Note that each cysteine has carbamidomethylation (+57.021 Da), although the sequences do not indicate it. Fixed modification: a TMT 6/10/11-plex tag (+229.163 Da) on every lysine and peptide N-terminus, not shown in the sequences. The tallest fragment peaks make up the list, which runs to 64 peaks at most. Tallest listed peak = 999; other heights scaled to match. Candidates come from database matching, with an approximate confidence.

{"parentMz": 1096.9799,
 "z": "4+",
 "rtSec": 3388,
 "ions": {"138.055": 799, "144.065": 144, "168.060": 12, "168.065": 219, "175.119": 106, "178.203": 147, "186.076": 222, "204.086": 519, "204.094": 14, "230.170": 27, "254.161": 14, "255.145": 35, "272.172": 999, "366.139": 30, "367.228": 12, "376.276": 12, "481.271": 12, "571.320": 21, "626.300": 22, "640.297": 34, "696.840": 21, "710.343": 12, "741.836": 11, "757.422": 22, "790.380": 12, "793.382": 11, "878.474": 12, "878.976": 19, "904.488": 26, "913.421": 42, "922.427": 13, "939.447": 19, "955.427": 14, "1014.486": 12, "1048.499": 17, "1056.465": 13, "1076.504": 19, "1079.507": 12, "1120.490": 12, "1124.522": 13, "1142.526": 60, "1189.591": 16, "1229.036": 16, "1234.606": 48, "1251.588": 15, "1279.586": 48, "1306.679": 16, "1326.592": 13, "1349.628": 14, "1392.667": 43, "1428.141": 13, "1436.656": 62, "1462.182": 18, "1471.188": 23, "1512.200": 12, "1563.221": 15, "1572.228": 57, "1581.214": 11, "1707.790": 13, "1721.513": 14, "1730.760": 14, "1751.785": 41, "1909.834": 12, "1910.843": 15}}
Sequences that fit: unidentified

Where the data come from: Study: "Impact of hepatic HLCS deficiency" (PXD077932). organism=Mus musculus. The digest was prepared with trypsin. Tandem mass spectra were obtained on Orbitrap Fusion Lumos by means of HCD fragmentation.